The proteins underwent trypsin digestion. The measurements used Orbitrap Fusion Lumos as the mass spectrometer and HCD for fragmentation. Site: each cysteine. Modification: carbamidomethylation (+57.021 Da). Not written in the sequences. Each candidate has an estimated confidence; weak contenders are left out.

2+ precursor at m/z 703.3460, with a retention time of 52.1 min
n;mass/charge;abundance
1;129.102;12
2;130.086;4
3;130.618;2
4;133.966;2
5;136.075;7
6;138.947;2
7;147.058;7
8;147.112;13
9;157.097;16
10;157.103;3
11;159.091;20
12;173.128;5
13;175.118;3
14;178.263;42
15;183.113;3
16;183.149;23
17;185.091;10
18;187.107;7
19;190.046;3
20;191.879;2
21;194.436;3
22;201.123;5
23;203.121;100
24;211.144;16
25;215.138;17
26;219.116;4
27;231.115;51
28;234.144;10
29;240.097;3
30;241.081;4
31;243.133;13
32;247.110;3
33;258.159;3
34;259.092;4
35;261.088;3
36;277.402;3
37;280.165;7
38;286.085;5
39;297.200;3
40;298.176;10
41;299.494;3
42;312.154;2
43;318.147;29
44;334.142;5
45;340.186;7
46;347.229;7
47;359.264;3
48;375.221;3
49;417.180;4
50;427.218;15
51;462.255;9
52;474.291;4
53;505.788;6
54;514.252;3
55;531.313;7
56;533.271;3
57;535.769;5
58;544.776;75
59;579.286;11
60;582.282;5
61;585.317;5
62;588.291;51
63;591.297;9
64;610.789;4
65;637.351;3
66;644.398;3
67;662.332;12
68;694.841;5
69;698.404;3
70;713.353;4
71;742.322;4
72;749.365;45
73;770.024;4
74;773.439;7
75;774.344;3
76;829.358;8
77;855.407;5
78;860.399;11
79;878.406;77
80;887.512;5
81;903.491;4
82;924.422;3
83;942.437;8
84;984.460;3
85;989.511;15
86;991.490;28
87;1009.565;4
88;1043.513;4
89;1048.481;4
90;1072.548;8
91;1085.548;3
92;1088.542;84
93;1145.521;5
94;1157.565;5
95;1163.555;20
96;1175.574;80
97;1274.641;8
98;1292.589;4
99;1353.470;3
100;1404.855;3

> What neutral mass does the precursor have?
It comes to 1404.677 Da, via (m/z − 1.00728) × 2.

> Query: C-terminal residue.
Lysine (K).

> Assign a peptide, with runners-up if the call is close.
MVSPIESAEDLSK
Assignment confidence: 99%

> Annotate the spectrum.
[(203.121, "a2"), (1088.542, "y10"), (1175.574, "y11"), (878.406, "y8"), (544.776, "y10^2"), (231.115, "b2"), (588.291, "y11^2"), (749.365, "y7"), (318.147, "b3"), (991.490, "y9"), (183.149, "int(PI-CO)"), (215.138, "int(IE-CO)"), (211.144, "int(PI)"), (157.097, "int(SP-CO)"), (427.218, "int(SPIE)"), (243.133, "int(IE)"), (147.112, "y1"), (662.332, "y6"), (129.102, "y1-H2O"), (860.399, "y8-H2O"), (579.286, "y11-H2O^2"), (234.144, "y2"), (185.091, "int(SP)"), (298.176, "int(SPI)"), (591.297, "y5"), (462.255, "y4"), (1274.641, "y12"), (340.186, "int(PIE)"), (280.165, "int(SPI-H2O)"), (187.107, "int(VS)"), (347.229, "y3"), (173.128, "int(LS-CO)"), (1157.565, "y11-H2O"), (535.769, "y10-H2O^2"), (201.123, "int(LS)"), (130.086, "y1-NH3"), (183.113, "int(LS-H2O)")]

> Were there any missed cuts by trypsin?
No missed cleavages.

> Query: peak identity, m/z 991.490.
m/z 991.490 is labelled y9, which refers to the last 9 residues (IESAEDLSK), charge 1+.